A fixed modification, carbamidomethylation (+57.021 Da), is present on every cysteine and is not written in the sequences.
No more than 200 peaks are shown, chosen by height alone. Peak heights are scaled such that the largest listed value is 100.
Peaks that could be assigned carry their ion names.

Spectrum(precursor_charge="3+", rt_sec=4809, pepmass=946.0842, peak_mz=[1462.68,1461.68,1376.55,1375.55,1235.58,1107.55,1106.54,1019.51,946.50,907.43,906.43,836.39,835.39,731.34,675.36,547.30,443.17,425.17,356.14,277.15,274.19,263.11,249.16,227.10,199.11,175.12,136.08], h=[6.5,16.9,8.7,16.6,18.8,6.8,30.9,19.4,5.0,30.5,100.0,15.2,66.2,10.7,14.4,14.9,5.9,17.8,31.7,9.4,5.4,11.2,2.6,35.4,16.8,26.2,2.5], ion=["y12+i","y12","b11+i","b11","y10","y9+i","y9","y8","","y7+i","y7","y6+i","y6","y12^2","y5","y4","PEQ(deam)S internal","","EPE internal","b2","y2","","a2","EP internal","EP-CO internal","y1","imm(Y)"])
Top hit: YLLFCM(ox)EN(deam)SAEPEQ(deam)SLACQCLVR (leaning) or YLLFCM(ox)ENSAEPEQ(deam)SLACQCLVR with an M+1 precursor (doubtful)
Either deamidation, or the instrument picked a heavier isotope.
Protein's organism: Bos taurus | Observed mass: 2835.231 Da

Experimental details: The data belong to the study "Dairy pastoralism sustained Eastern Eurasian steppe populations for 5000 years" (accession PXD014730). Species sampled: Homo sapiens. Peptides were generated by digestion with trypsin. Source instrument: Q Exactive.